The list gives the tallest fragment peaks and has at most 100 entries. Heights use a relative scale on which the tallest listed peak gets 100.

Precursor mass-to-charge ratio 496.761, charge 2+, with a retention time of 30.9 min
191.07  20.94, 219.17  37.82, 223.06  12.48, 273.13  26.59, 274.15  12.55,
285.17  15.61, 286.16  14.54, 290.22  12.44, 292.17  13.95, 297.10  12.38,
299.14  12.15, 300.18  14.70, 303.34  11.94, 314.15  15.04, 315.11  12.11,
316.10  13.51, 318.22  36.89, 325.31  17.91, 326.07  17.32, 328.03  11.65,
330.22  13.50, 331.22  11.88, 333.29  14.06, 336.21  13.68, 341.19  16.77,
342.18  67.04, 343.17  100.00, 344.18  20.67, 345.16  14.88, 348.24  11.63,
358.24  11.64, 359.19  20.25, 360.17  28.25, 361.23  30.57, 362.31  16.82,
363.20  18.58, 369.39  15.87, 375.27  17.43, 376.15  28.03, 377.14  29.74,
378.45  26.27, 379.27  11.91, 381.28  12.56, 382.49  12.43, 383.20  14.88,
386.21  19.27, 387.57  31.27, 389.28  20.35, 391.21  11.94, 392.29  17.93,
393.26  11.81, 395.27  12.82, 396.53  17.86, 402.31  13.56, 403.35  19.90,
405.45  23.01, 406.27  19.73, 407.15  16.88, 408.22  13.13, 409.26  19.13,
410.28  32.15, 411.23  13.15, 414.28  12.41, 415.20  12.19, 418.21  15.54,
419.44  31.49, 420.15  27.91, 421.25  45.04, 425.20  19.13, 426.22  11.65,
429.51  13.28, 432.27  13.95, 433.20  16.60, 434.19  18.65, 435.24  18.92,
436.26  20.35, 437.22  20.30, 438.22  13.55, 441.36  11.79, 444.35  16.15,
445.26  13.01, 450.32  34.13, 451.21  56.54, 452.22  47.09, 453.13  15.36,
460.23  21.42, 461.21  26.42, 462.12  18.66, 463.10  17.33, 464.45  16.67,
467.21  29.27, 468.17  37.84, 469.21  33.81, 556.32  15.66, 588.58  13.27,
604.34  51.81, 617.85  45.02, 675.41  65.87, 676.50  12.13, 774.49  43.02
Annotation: 402.31: y3, 604.34: y5, 675.41: y6, 774.49: y7, 219.17: b2, 318.22: b3, 389.28: b4, 285.17: y2-H2O, 300.18: b3-H2O, 191.07: a2, 290.22: a3, 676.50: y6 iso1
What it could be:
- FAVASDVQR (90%)
Calculated monoisotopic mass: 991.5087 Da | Share of listed intensity explained: 16% | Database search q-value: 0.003 | Protein: Trifunctional enzyme alpha subunit (TCDM_11999, V5B7W6) | Measured neutral mass: 991.507 Da | Stretches of unproven order: F1-A2, S5-D6, V7-R9

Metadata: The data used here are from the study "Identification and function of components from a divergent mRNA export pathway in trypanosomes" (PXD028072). Sample species: Trypanosoma cruzi Dm28c. Affinity-purified proteins were run into 4–12% NuPAGE gel, silver-stained, excised and digested in-gel with trypsin; peptides were analysed by nano LC-MS/MS on C18 with an Orbitrap (data-dependent CID). Recorded for this sample: strain: Dm28c; genotype: wild type. Cleavage enzyme: trypsin. Data were collected on LTQ Orbitrap XL ETD. Expect fragment mass errors of up to 0.5 m/z.